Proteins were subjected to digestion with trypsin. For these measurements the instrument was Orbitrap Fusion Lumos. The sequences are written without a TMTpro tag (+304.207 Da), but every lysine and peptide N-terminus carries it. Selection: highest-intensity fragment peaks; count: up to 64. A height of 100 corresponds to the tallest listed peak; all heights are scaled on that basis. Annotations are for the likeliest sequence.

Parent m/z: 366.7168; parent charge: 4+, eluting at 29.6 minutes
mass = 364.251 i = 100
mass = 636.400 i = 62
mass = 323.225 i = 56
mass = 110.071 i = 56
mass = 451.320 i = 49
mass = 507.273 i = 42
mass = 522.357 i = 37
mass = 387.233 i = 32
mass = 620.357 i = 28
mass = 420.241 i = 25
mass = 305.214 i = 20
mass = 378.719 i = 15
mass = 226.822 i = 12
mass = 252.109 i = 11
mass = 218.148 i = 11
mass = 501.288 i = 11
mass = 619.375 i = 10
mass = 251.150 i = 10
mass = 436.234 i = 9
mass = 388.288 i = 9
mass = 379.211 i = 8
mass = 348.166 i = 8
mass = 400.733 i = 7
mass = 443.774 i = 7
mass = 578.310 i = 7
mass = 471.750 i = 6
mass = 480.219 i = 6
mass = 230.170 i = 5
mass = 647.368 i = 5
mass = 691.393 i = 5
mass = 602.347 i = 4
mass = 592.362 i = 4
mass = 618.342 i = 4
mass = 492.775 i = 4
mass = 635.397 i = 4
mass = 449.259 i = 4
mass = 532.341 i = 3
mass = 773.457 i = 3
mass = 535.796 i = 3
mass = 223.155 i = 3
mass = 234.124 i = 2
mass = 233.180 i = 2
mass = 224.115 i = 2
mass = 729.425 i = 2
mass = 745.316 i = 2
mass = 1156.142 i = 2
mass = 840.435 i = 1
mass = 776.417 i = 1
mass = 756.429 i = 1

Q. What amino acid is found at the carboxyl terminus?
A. Lysine, K.

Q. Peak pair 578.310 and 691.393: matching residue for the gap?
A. Gap 113.083: leucine or isoleucine (L/I), residue mass 113.084.

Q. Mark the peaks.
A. 451.32 y1 +K | 522.36 y2 +A | 636.40 y3 +N | 773.46 y4 +H | 387.23 y4^2 | 443.77 y5^2 +L | 501.29 y6^2 +D | 251.15 y6^4 | 578.31 b3 +ASD | 691.39 b4 +L | 471.75 b6^2 +HN | 507.27 b7^2 +A | 619.38 y3-NH3 | 756.43 y4-NH3 | 378.72 y4-NH3^2 | 492.78 y6-NH3^2 | 535.80 y7-H2O^2 | 224.12 internal-HN-CO | 252.11 internal-HN | 480.22 internal-DLHN | 110.07 imm H | 305.21 cleaved tag

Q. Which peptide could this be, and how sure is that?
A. ASDLHNAK
Match confidence: 0.99